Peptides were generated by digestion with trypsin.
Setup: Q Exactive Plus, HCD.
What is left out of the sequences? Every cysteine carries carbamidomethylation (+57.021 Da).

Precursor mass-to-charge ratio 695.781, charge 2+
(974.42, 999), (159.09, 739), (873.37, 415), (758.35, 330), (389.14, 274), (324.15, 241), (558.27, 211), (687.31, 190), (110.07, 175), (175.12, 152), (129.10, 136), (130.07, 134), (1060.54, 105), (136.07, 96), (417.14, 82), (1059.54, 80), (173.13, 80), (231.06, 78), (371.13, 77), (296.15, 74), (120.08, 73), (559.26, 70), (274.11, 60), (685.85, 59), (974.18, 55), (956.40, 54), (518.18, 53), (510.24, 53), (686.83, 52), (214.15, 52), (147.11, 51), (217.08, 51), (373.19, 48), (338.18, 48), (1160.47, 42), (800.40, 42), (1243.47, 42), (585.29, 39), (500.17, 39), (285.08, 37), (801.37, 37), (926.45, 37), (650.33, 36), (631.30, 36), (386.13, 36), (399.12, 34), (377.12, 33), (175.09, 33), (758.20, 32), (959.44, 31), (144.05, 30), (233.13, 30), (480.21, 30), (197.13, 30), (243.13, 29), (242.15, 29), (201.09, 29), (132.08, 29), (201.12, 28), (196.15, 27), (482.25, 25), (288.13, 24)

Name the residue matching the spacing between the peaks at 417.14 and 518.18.
The difference is 101.04, which corresponds to threonine (T), residue mass 101.05.

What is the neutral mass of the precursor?
It is 1389.547 Da, since (m/z − 1.00728) × 2 gives that value.

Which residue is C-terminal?
Arginine, written R.

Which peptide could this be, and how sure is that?
DN[Deamidated]WTDAEGYYR (0.98)

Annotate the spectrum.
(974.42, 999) y8, (159.09, 739) Imm-W, (873.37, 415) y7, (758.35, 330) y6, (389.14, 274) a3, (324.15, 241) unknown, (558.27, 211) y4, (687.31, 190) y5, (110.07, 175) unknown, (175.12, 152) y1, (129.10, 136) unknown, (130.07, 134) unknown, (1060.54, 105) unknown, (136.07, 96) Imm-Y, (417.14, 82) b3, (1059.54, 80) unknown, (173.13, 80) unknown, (231.06, 78) b2, (371.13, 77) unknown, (296.15, 74) unknown, (120.08, 73) unknown, (559.26, 70) unknown, (274.11, 60) unknown, (685.85, 59) unknown, (974.18, 55) unknown, (956.40, 54) y8-H2O, (518.18, 53) b4, (510.24, 53) unknown, (686.83, 52) unknown, (214.15, 52) unknown, (147.11, 51) unknown, (217.08, 51) internal-TD, (373.19, 48) unknown, (338.18, 48) y2, (1160.47, 42) unknown, (800.40, 42) unknown, (1243.47, 42) unknown, (585.29, 39) unknown, (500.17, 39) unknown, (285.08, 37) unknown, (801.37, 37) unknown, (926.45, 37) unknown, (650.33, 36) unknown, (631.30, 36) unknown, (386.13, 36) unknown, (399.12, 34) unknown, (377.12, 33) unknown, (175.09, 33) unknown, (758.20, 32) unknown, (959.44, 31) unknown, (144.05, 30) unknown, (233.13, 30) unknown, (480.21, 30) unknown, (197.13, 30) unknown, (243.13, 29) unknown, (242.15, 29) unknown, (201.09, 29) internal-AE, (132.08, 29) unknown, (201.12, 28) unknown, (196.15, 27) unknown, (482.25, 25) unknown, (288.13, 24) unknown

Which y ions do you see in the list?
y1, y2, y4, y5, y6, y7 and y8.

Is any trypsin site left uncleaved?
Count: 0.

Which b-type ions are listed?
b2, b3 and b4.